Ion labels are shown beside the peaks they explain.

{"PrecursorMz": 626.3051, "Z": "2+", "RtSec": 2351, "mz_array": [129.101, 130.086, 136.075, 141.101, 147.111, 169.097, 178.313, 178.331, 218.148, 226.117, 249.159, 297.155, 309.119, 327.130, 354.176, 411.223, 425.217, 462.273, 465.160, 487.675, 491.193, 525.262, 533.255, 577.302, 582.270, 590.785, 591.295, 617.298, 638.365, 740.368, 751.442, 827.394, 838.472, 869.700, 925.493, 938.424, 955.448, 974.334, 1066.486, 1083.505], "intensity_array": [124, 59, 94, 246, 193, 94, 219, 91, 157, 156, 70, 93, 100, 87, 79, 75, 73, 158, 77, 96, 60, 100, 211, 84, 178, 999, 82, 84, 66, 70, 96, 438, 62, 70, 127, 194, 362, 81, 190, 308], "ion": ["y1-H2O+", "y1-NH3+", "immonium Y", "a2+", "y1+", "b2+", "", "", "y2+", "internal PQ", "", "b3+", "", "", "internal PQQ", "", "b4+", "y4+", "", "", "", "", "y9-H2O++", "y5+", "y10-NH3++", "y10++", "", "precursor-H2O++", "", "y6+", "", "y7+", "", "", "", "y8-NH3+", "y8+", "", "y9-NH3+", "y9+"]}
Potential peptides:
* APQQSYDMLAK [confident, 99%]
Mods: none
Error: -0.7 ppm
Matched intensity: 75%
Cleavages seen: 9 of 10
Measured neutral mass: 1250.596 Da
Peptide ends: one end was not made by the enzyme
Order not shown by the fragments: M8-L9

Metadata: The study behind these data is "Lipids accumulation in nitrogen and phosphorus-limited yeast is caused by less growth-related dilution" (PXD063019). Organisms in this study: Yarrowia lipolytica and Rhodotorula toruloides. Protein digestion was performed with trypsin. For these spectra the fragmentation method was HCD.